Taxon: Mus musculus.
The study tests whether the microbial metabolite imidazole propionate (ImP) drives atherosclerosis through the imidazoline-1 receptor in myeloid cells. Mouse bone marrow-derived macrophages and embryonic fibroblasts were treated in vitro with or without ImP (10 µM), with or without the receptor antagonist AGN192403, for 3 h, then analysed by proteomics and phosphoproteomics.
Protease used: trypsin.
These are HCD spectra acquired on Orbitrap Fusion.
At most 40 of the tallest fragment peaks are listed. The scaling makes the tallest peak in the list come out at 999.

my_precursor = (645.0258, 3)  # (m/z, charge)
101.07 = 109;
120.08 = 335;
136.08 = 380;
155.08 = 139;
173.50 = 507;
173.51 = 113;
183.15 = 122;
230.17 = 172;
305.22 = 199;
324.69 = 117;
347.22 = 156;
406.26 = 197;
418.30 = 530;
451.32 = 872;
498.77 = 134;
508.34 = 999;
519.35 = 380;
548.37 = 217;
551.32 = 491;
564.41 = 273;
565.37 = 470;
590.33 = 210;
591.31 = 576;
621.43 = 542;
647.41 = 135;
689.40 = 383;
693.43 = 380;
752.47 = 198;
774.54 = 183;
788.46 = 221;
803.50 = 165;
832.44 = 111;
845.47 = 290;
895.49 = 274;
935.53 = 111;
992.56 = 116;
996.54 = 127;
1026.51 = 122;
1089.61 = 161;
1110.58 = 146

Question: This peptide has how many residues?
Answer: Peptide length = 12 residues.

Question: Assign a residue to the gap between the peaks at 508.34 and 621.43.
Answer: The residue mass of leucine or isoleucine (L/I) is 113.08, which matches the gap of 113.09.

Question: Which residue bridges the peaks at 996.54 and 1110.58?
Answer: Gap 114.04: asparagine (N), residue mass 114.04.

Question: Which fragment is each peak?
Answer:
- 451.32: y(1) +K[TMTpro]
- 508.34: y(2) +G
- 621.43: y(3) +L
- 752.47: y(4) +M
- 418.30: b(1) +[TMTpro]-L
- 565.37: b(2) +F
- 693.43: b(3) +Q
- 895.49: b(5) +SD
- 996.54: b(6) +T
- 1110.58: b(7) +N
- 101.07: immonium Q
- 120.08: immonium F
- 305.22: intact tag

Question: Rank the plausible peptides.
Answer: [TMTpro]-LFQSDTNAMLGK[TMTpro]
Estimated confidence: high
Further peaks fit a co-eluting peptide: [TMTpro]-TIPNDPGFVVTLSNR, charge 3, m/z 645.36; its peaks: b(2) 519.35, y(5) 590.33, y(6) 689.40, y(7) 788.46, b(5) 845.47, y(8) 935.53, y(9) 992.56, y(10) 1089.61